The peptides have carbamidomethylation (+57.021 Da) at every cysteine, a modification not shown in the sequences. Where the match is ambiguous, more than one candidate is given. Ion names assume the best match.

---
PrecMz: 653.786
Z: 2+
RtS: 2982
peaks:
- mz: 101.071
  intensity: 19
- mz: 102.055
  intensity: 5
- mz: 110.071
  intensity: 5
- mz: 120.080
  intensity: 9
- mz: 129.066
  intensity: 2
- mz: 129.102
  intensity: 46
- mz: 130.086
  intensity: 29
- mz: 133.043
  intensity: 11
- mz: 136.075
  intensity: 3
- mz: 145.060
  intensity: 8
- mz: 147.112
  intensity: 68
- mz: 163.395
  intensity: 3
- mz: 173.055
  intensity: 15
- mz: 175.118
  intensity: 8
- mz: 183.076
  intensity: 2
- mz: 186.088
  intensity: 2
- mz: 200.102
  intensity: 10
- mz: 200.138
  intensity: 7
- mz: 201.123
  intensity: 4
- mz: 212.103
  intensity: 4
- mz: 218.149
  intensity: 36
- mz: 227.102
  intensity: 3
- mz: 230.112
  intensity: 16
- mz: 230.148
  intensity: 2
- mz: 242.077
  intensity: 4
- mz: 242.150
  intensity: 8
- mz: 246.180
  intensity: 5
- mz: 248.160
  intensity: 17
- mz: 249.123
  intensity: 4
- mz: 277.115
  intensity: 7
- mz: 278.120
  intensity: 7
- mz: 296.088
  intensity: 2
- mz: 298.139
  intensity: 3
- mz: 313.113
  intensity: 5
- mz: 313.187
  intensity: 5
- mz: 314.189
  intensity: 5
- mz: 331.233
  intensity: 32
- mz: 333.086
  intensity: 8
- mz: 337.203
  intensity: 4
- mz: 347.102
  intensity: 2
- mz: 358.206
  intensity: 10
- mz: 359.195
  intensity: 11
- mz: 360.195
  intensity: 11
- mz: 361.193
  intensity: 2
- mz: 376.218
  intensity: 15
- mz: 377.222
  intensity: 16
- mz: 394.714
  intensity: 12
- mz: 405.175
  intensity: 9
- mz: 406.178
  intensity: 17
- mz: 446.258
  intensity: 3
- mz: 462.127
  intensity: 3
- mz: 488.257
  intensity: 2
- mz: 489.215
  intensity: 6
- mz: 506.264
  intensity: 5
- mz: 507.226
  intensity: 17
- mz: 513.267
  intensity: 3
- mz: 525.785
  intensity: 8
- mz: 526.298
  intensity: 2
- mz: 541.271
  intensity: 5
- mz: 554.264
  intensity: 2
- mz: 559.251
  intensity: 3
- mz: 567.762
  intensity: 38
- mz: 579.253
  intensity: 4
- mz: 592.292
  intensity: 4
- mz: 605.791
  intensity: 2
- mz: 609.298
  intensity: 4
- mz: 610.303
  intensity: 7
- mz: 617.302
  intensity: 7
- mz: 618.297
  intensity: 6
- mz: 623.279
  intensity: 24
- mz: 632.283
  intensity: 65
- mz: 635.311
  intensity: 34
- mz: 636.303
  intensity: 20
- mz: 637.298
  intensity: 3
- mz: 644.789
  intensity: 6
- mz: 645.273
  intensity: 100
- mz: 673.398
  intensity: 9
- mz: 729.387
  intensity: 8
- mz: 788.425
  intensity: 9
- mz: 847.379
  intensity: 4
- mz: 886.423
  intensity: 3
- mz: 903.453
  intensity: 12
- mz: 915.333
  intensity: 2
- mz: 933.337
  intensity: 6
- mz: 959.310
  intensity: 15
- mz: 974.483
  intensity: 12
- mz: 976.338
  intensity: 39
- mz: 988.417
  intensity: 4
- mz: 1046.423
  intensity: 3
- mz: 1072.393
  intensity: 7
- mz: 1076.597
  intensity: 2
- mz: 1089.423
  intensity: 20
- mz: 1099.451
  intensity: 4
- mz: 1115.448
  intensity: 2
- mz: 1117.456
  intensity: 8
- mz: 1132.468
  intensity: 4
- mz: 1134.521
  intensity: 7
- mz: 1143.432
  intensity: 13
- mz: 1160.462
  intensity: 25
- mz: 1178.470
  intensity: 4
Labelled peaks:
- y1, 147.112
- y2, 218.149
- y3, 331.233
- y4, 446.258
- y6, 673.398
- y6++, 337.203
- y7, 788.425
- y7++, 394.714
- y8, 903.453
- y9, 974.483
- y10, 1134.521
- y10++, 567.762
- b1, 173.055
- b2, 333.086
- b8, 976.338
- b9, 1089.423
- b10, 1160.462
- y1-H2O, 129.102
- y1-NH3, 130.086
- y2-H2O, 200.138
- y2-NH3, 201.123
- y8-NH3, 886.423
- y10-NH3++, 559.251
- b8-NH3, 959.310
- b9-NH3, 1072.393
- b10-NH3, 1143.432
- a1, 145.060
- a10, 1132.468
- p-H2O++, 644.789
- p-NH3++, 645.273
- internal CAD, 347.102
- internal CADD, 462.127
- E immonium, 102.055
- C(cam) immonium, 133.043
Ranked matches:
  [Carbamyl]-ECADDRADLAK - firm, 99%
Molecular formula: C50H83N17O22S
Monoisotopic mass: 1305.5619 Da
Matched intensity: 54%
Species: Homo sapiens

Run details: Organism of origin: Homo sapiens. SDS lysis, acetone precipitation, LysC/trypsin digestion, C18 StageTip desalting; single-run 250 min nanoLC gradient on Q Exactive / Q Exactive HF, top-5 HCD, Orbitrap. Dissociation method: HCD.